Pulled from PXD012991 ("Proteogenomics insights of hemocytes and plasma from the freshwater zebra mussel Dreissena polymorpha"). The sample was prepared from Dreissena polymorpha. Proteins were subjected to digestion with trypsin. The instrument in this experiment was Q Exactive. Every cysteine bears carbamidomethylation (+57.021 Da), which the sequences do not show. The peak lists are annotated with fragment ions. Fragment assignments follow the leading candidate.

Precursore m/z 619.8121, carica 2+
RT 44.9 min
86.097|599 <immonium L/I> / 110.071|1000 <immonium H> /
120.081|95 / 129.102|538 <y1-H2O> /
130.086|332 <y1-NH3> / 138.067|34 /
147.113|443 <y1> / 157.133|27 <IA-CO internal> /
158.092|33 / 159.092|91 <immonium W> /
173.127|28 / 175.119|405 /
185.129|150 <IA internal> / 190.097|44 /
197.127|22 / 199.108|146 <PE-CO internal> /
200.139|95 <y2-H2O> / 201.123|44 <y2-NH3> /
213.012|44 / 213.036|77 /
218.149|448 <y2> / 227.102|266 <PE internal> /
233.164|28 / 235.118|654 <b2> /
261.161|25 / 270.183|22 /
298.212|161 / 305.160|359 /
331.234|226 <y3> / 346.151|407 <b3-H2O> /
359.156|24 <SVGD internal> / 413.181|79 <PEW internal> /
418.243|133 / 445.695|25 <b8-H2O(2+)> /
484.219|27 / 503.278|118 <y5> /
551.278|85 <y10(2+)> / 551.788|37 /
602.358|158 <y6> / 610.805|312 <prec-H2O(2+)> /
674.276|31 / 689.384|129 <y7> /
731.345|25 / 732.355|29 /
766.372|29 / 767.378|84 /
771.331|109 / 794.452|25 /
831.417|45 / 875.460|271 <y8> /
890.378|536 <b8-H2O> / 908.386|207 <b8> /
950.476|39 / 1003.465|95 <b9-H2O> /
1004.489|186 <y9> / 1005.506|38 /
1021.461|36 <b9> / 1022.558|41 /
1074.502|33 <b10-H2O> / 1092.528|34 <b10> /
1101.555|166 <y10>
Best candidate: HPEWSVGDIAK [99%]
Modified residues: none
Calculated monoisotopic mass: 1237.6091 Da
Backbone bonds with an ion: 9 of 10
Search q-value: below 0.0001
Precursor neutral mass: 1237.610 Da
Order not fixed by the main ion series: G7-D8